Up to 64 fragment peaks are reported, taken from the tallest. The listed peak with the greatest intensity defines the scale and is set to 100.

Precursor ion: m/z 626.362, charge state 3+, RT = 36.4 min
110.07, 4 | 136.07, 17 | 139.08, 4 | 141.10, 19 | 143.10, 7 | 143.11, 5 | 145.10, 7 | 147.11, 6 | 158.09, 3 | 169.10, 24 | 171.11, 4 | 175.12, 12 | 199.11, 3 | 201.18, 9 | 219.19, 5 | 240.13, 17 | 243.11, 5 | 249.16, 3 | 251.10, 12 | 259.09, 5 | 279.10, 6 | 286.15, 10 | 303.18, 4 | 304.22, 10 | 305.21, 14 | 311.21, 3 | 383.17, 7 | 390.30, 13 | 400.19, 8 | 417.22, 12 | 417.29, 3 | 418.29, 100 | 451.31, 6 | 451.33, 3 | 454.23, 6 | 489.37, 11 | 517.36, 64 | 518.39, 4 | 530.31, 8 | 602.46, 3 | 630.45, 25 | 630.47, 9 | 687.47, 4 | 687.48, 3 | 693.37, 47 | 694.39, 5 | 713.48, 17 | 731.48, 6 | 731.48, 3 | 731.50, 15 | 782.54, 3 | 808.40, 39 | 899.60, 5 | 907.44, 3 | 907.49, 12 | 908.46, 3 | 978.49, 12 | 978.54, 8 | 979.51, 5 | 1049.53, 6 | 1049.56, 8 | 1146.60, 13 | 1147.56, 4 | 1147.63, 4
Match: [+304.2054]-LVLTPAAVDYLNQR [secure]
Mods: an iTRAQ 8-plex tag on the N-terminus
Chemical formula: C78[13C]7H141N22[15N]O24
Calculated mass: 1876.0725 Da
Backbone bonds with an ion: 12 of 13
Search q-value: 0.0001
Taxon: Arachis hypogaea
Observed mass: 1876.064 Da
Matched peaks:
110.07, 4 "?" | 136.07, 17 "imm Y" | 139.08, 4 "?" | 141.10, 19 "?" | 143.10, 7 "?" | 143.11, 5 "?" | 145.10, 7 "?" | 147.11, 6 "?" | 158.09, 3 "y(1)-NH3" | 169.10, 24 "int(PA)" | 171.11, 4 "?" | 175.12, 12 "y(1)" | 199.11, 3 "int(TP)" | 201.18, 9 "?" | 219.19, 5 "?" | 240.13, 17 "int(PAA)" | 243.11, 5 "int(NQ)" | 249.16, 3 "?" | 251.10, 12 "int(DY-CO)" | 259.09, 5 "?" | 279.10, 6 "int(DY)" | 286.15, 10 "y(2)-NH3" | 303.18, 4 "y(2)" | 304.22, 10 "?" | 305.21, 14 "intact tag" | 311.21, 3 "?" | 383.17, 7 "?" | 390.30, 13 "a(1)" | 400.19, 8 "y(3)-NH3" | 417.22, 12 "y(3)" | 417.29, 3 "?" | 418.29, 100 "b(1)" | 451.31, 6 "?" | 451.33, 3 "?" | 454.23, 6 "int(PAAVD)" | 489.37, 11 "a(2)" | 517.36, 64 "b(2)" | 518.39, 4 "?" | 530.31, 8 "y(4)" | 602.46, 3 "a(3)" | 630.45, 25 "b(3)" | 630.47, 9 "?" | 687.47, 4 "?" | 687.48, 3 "?" | 693.37, 47 "y(5)" | 694.39, 5 "?" | 713.48, 17 "b(4)-H2O" | 731.48, 6 "?" | 731.48, 3 "?" | 731.50, 15 "b(4)" | 782.54, 3 "?" | 808.40, 39 "y(6)" | 899.60, 5 "b(6)" | 907.44, 3 "?" | 907.49, 12 "?" | 908.46, 3 "?" | 978.49, 12 "y(8)" | 978.54, 8 "?" | 979.51, 5 "?" | 1049.53, 6 "y(9)" | 1049.56, 8 "?" | 1146.60, 13 "y(10)" | 1147.56, 4 "?" | 1147.63, 4 "?"

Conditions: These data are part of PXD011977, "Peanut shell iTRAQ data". The biological source of the sample is Arachis hypogaea. Proteomic identification and quantitation of peanut shells under different treatment conditions. Samples were iTRAQ-labelled, pooled into two multiplexed sets, and each set was separated into high-pH reversed-phase fractions analysed by LC-MS/MS. Sample details: run type: fraction series; material: shell; extract: high-pH reversed-phase peptide fraction; itraq channels: mixed treatment conditions. Digestion was done with trypsin. Source instrument: TripleTOF 5600.